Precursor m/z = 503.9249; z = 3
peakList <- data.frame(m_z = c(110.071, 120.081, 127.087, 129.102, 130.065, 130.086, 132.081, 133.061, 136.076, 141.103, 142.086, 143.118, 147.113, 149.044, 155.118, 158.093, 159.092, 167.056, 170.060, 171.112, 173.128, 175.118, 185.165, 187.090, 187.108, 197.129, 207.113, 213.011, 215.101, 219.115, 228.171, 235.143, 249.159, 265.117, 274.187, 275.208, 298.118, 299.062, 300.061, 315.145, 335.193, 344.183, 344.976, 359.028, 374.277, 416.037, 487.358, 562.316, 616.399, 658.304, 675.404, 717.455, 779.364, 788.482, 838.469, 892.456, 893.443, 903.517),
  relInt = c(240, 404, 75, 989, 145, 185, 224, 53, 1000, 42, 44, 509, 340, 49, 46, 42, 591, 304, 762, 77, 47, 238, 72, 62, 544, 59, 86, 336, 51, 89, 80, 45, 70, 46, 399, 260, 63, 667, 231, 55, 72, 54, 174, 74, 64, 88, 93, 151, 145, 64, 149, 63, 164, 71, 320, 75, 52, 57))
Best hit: WQEYDATELVKK [0.99]
Modified residues: none
Precursor error: +1.2 ppm
Share of listed intensity explained: 35%
Cleavages seen: 9 of 11
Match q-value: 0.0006
Stretches of unproven order: W1-Q2, E3-Y4
Labelled peaks:
136.076 → immonium Y
129.102 → y1-H2O
159.092 → immonium W
147.113 → y1
275.208 → y2
130.086 → y1-NH3
616.399 → y5
487.358 → y4
788.482 → y7
374.277 → y3
717.455 → y6
298.118 → b2-NH3
903.517 → y8
315.145 → b2
344.183 → int. TEL

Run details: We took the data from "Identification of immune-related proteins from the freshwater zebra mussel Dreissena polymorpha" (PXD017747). The sample was obtained from Dreissena polymorpha. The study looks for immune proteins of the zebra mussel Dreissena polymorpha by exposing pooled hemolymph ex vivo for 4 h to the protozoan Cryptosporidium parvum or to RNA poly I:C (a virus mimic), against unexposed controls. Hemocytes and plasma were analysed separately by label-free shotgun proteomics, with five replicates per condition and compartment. Hemolymph centrifuged into hemocytes (Tri-reagent extraction) and plasma (acetone precipitation); short SDS-PAGE migration, single band, trypsin digestion; nanoLC C18 90 min gradient, Q Exactive HF data-dependent Top20, spectral counting. Protein cleavage by trypsin. Spectrometer: Q Exactive HF.